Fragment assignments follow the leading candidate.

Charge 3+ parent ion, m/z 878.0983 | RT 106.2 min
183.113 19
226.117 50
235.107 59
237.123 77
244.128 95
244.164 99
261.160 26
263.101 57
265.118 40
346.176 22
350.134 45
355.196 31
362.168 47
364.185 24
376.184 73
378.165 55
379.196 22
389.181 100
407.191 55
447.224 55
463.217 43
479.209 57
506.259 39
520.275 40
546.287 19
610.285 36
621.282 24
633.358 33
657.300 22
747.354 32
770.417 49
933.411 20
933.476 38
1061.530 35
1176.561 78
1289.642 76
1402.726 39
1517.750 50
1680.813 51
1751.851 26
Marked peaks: 244.164 y2; 520.275 y4; 633.358 y5; 770.417 y6; 933.476 y7; 1061.530 y8; 1176.561 y9; 1289.642 y10; 1402.726 y11; 1517.750 y12; 1680.813 y13; 1751.851 y14; 244.128 b2; 407.191 b3; 506.259 b4; 621.282 b5; 355.196 y3-H2O; 226.117 b2-H2O; 389.181 b3-H2O; 379.196 a3; 235.107 int. AY; 237.123 int. TY-CO; 261.160 int. FL; 263.101 int. DF; 265.118 int. TY; 346.176 int. TYV-H2O; 350.134 int. AYD; 362.168 int. VDF; 364.185 int. TYV; 376.184 int. DFL; 378.165 int. YVD; 447.224 int. DFLA; 463.217 int. LAYD; 479.209 int. TYVD
Top candidate: [+43.0058]-VTYVDFLAYDILDQYHIFEPK
How sure: good, 90%
PTMs: carbamylation on the N-terminus; Precursor error: -6.3 ppm; Intensity explained: 92%; Cleavages seen: 16 of 20; Observed mass: 2631.273 Da; Residues the ladder does not order: V1-T2, F6-L7, F18-E19, P20-K21

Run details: Taxonomy: Rattus norvegicus. The study asks how donor age affects liver graft quality during normothermic ex vivo machine perfusion. Livers from 3- and 12-month-old rats were either perfused for 6 hours at 37 °C or kept in static cold storage as reference (6 per group). Liver tissue and bile after perfusion were analysed by label-free proteomics. The protein sample was treated with trypsin for digestion. The peptides were measured on impact II.